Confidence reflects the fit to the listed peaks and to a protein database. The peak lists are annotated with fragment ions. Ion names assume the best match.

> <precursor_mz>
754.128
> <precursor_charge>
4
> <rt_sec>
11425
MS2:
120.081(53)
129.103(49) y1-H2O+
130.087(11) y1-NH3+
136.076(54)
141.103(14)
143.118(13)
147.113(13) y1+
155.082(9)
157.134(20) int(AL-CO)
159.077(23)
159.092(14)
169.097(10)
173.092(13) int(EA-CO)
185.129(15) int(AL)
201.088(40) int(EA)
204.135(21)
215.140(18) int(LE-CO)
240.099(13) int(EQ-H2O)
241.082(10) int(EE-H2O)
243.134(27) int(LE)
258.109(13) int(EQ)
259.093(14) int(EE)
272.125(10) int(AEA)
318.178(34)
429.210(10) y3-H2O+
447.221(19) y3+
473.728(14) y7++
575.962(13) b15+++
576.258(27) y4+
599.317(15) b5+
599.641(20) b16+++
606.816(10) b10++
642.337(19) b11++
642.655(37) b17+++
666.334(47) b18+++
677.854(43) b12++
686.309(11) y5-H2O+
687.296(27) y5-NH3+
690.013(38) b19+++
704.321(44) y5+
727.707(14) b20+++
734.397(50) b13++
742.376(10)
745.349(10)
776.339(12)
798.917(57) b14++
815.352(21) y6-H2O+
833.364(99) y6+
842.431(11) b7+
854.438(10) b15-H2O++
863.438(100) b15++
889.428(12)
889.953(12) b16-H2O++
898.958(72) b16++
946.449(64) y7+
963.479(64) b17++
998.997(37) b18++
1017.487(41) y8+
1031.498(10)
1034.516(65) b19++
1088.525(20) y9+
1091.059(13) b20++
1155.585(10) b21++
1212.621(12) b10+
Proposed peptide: RLEAEKDELQAALEEAEAALEQEE[+57.0215]NK
Probability: 45%
Not ruled out: RLEAEKDELQAALEEAEAALEQEENK[+57.0215] (confidence 5%)
The fragments leave the site open.
Observed mass: 3012.483 Da

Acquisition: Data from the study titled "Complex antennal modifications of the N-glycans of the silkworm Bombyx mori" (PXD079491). The sample was obtained from Bombyx mori. Sample details: extract: HILIC glycopeptide enrichment, trypsin in-solution digest. Digestion: trypsin. Instrument: Q Exactive HF (fragmentation by HCD).